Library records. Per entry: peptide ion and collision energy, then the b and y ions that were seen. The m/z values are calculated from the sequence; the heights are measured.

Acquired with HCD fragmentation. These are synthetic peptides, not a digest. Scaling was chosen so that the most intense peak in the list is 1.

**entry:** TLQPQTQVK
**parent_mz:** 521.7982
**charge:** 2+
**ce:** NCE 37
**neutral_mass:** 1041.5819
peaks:
- (700.399,1.00) [y6]
- (215.139,0.35) [b2]
- (475.287,0.31) [y4]
- (147.113,0.17) [y1]
- (603.346,0.13) [y5]
- (246.181,0.10) [y2]
- (350.703,0.07) [y6^2+]
- (374.240,0.07) [y3]
- (828.457,0.05) [y7]
- (343.198,0.05) [b3]
$$$$

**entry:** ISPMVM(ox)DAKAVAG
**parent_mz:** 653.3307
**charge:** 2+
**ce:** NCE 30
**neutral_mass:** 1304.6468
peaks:
- (553.273,1.00) [y11^2+]
- (877.445,0.16) [y9]
- (201.123,0.15) [b2]
- (147.076,0.14) [y2]
- (778.376,0.14) [y8]
- (1105.538,0.11) [y11]
- (596.789,0.09) [y12^2+]
- (861.384,0.06) [b8]
- (1060.517,0.06) [b10]
- (530.762,0.05) [b10^2+]
- (631.341,0.05) [y7]
- (246.145,0.04) [y3]
- (516.314,0.04) [y6]
- (1008.485,0.04) [y10]
- (528.285,0.03) [b5]
- (504.746,0.03) [y10^2+]
- (1192.570,0.03) [y12]
- (445.277,0.03) [y5]
- (1159.585,0.02) [b11]
- (675.320,0.02) [b6]
- (989.479,0.02) [b9]
- (429.217,0.02) [b4]
- (389.692,0.02) [y8^2+]
$$$$

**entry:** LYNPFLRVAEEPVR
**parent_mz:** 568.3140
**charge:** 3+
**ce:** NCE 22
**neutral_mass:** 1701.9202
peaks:
- (713.894,1.00) [y12^2+]
- (656.872,0.74) [y11^2+]
- (277.155,0.20) [b2]
- (795.425,0.18) [y13^2+]
- (391.198,0.11) [b3]
- (608.346,0.02) [y10^2+]
- (500.283,0.02) [y4]
- (629.325,0.02) [y5]
- (537.808,0.02) [b9^2+]
- (478.270,0.02) [y8^2+]
- (700.362,0.02) [y6]
- (371.240,0.01) [y3]
- (602.330,0.01) [b10^2+]
- (534.812,0.01) [y9^2+]
- (502.290,0.01) [b8^2+]
- (175.119,0.01) [y1]
$$$$

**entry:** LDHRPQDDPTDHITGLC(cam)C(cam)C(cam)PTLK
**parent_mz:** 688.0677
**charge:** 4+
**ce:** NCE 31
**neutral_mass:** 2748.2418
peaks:
- (1209.542,1.00) [y10]
- (645.789,0.78) [b11^2+]
- (476.548,0.64) [b12^3+]
- (1108.495,0.54) [y9]
- (714.319,0.44) [b12^2+]
- (938.389,0.40) [y7]
- (778.359,0.32) [y6]
- (489.225,0.31) [b8^2+]
- (458.297,0.31) [y4]
- (566.933,0.30) [b15^3+]
- (147.113,0.26) [y1]
- (849.895,0.24) [b15^2+]
- (977.444,0.22) [b8]
- (886.910,0.22) [y15^2+]
- (1290.571,0.21) [b11]
- (879.393,0.21) [y22^3+]
- (522.278,0.20) [b4]
- (547.925,0.18) [b14^3+]
- (618.328,0.15) [y5]
- (514.243,0.15) [b13^3+]
- (986.453,0.15) [b17^2+]
- (260.197,0.14) [y2]
- (944.424,0.14) [y16^2+]
- (559.258,0.13) [y14^3+]
$$$$

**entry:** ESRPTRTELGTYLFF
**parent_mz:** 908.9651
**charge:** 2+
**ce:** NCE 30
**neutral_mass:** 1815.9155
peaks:
- (844.444,1.00) [y14^2+]
- (373.183,0.57) [b3]
- (752.891,0.50) [b13^2+]
- (826.426,0.48) [b14^2+]
- (313.155,0.32) [y2]
- (696.349,0.25) [b12^2+]
- (1444.747,0.24) [y12]
- (479.241,0.11) [b8^2+]
- (614.818,0.08) [b11^2+]
- (166.086,0.08) [y1]
- (800.928,0.05) [y13^2+]
$$$$

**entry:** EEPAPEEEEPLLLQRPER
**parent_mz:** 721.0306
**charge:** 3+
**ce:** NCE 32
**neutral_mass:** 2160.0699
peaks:
- (867.955,1.00) [y14^2+]
- (952.000,0.32) [y16^2+]
- (754.907,0.28) [y12^2+]
- (819.428,0.20) [y13^2+]
- (561.343,0.15) [y9^2+]
- (690.386,0.13) [y11^2+]
- (259.092,0.12) [b2]
- (903.473,0.12) [y15^2+]
- (625.864,0.08) [y10^2+]
- (356.145,0.07) [b3]
- (175.119,0.05) [y1]
- (401.214,0.03) [y3]
- (1121.679,0.02) [y9]
- (427.182,0.02) [b4]
- (524.235,0.01) [b5]
- (782.320,0.01) [b7]
- (399.733,0.01) [y6^2+]
- (456.275,0.01) [y7^2+]
- (798.458,0.01) [y6]
- (557.315,0.01) [y4]
- (685.374,0.01) [y5]
- (653.278,0.01) [b6]
$$$$

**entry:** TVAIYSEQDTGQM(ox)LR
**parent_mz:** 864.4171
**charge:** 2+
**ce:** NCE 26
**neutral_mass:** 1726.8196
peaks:
- (272.160,1.00) [b3]
- (1343.590,0.66) [y11]
- (1180.526,0.65) [y10]
- (385.245,0.34) [b4]
- (201.123,0.30) [b2]
- (964.452,0.27) [y8]
- (1093.494,0.22) [y9]
- (836.393,0.22) [y7]
- (620.318,0.18) [y5]
- (721.366,0.18) [y6]
- (672.298,0.12) [y11^2+]
- (1527.711,0.11) [y13]
- (1456.674,0.08) [y12]
- (175.119,0.08) [y1]
- (728.840,0.08) [y12^2+]
- (288.203,0.06) [y2]
- (548.308,0.05) [b5]
- (590.767,0.04) [y10^2+]
- (764.359,0.04) [y13^2+]
- (563.297,0.03) [y4]
- (1007.468,0.03) [b9]
- (635.340,0.02) [b6]
- (547.251,0.01) [y9^2+]
- (892.441,0.01) [b8]
- (1108.516,0.01) [b10]
$$$$